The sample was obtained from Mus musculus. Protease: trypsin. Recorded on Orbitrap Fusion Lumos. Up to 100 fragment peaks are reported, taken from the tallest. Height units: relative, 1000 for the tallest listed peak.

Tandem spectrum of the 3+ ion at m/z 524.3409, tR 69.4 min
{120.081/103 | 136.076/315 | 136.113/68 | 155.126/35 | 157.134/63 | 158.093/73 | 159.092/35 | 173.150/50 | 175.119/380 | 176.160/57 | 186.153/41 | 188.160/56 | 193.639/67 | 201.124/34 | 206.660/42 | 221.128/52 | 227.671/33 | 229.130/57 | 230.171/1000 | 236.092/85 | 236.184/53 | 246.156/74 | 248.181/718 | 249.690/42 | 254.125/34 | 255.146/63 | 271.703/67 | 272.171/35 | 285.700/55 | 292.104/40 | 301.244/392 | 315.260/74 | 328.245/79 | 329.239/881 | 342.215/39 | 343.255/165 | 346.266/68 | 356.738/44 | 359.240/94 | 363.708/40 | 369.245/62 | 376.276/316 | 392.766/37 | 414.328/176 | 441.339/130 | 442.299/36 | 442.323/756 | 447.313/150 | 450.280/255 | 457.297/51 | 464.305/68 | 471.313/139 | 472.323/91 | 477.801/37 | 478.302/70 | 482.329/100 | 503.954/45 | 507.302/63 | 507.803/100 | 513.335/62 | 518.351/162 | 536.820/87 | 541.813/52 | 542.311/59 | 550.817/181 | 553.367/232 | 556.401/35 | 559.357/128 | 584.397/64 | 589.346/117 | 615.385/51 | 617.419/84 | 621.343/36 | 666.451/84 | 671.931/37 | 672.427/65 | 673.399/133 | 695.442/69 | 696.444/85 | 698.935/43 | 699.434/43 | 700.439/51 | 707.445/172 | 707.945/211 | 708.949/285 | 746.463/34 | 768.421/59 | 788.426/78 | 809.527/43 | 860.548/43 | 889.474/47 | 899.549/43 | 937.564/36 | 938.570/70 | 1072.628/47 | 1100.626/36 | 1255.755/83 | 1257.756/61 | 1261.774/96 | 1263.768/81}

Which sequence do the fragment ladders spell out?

Precursor neutral mass is 1570.001 Da (m/z 524.3409, charge state 3+).

y ladder as read from the C-terminus, with water plus a proton (19.018) as the base:
y1 376.276: +357.258 = K(+229.16)
y2 447.313: +71.037 = A
y3 518.351: +71.038 = A
y4 617.419: +99.068 = V
y5 746.463: +129.044 = E
From the end of the y ladder to the whole peptide (MH+): 824.55 = a stretch of undetermined residues

b series (read from the N-terminus; start 1.007, a proton):
b1 343.255: +342.248 = L/I with the terminal +229.16
b2 442.323: +99.068 = V

Given the precursor mass, the b ion at 442.323 and the y ion at 746.463 break bonds that are 383.23 apart: a stretch of undetermined residues

Result: [TMT6plex]-LV<383.23>EVAAK[TMT6plex], incomplete where a mass is shown. Read L as L or I.

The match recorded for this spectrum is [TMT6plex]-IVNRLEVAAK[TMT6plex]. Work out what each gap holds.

383.23: NRL, 383.228 by calculation
Its calculated mass is 1569.997 Da, and the precursor gives 1570.001.

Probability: 99%
Assignments: 230.17 cleaved tag, 315.26 a1, 343.26 b1, 356.74 b4(2+), 376.28 y1, 414.33 a2, 442.32 b2, 447.31 y2, 477.80 b6(2+), 518.35 y3, 617.42 y4, 695.44 b4-17, 746.46 y5, 937.56 b6-17